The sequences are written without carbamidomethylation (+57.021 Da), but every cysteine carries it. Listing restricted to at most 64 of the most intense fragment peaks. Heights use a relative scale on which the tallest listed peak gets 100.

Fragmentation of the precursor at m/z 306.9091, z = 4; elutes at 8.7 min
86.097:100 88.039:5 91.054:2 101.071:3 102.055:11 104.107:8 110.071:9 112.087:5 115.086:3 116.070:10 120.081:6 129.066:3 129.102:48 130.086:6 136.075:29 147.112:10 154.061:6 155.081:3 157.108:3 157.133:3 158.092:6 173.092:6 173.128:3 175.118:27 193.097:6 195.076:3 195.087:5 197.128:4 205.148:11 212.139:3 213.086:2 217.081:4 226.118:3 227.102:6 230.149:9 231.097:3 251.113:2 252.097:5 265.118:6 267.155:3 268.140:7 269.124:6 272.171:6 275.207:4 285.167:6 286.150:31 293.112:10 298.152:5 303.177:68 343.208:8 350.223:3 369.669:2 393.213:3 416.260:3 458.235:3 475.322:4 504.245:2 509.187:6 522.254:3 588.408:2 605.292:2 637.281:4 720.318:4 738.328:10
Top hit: TKYETDAIQR
Certainty: very strong
Alternatives: none
PTMs: none
Molecular formula: C52H85N15O19
Calculated mass: 1223.6146 Da
Explained intensity: 62%
Observed mass: 1223.607 Da
Order not shown by the fragments: T1-K2, T5-D6
Marked peaks:
imm(L/I) 86.10
y(2) 303.18
y(2)-17 286.15
imm(Y) 136.08
y(1) 175.12
imm(E) 102.06
b(6) 738.33
YE internal 293.11
b(2) 230.15
YE-28 internal 265.12
y(1)-17 158.09
y(2)-18 285.17
YETD internal 509.19
imm(R-17) 112.09
imm(D) 88.04
b(6)-18 720.32
TD internal 217.08
y(1)-18 157.11
b(3) 393.21
imm(Q) 101.07
y(3) 416.26
b(2)-18 212.14
ET internal 231.10
b(4) 522.25
b(6)^2 369.67
b(5)-18 605.29
ET-18 internal 213.09
b(4)-18 504.25

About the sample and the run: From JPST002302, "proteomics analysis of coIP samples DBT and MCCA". The specimen is from Mus musculus. Enzyme: trypsin. Spectra from Q Exactive, fragmentation method HCD.